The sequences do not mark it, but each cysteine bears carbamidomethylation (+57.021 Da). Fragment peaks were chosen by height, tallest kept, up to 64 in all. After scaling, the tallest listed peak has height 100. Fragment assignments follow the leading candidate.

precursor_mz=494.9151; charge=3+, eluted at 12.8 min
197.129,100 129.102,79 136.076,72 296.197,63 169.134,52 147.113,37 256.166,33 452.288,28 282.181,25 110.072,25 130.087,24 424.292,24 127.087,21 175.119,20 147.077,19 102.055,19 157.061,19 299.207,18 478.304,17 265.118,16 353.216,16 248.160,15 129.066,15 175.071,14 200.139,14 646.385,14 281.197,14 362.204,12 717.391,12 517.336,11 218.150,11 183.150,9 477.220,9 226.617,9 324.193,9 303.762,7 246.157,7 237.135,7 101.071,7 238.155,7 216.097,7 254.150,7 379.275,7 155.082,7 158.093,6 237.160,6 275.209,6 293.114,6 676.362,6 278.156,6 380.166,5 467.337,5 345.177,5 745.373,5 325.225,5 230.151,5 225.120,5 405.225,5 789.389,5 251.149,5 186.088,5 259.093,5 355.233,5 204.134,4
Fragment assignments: 101.071 (Imm-Q), 110.072 (Imm-H), 129.102 (y1-H2O), 130.087 (y1-NH3), 147.077 (a2), 147.113 (y1), 157.061 (b2-H2O), 175.071 (b2), 230.151 (y2-H2O), 248.160 (y2), 345.177 (y3-NH3), 362.204 (y3), 676.362 (y6)
Rank 1: SSGPGGQHVNTVNTK - good
Modified residues: none | Elemental formula: C60H99N21O23 | Calculated monoisotopic mass: 1481.7223 Da | Mass error: +0.8 ppm | Share of listed intensity explained: 25% | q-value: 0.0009 | Order taken from the database: G3-V9, N10-V12

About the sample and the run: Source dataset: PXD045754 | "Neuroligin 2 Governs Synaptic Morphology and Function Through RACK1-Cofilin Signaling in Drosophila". Source species: Drosophila melanogaster. Experimental condition: extract: affinity pull-down. The digesting enzyme was trypsin. Mass spectrometer Q Exactive, fragmentation HCD.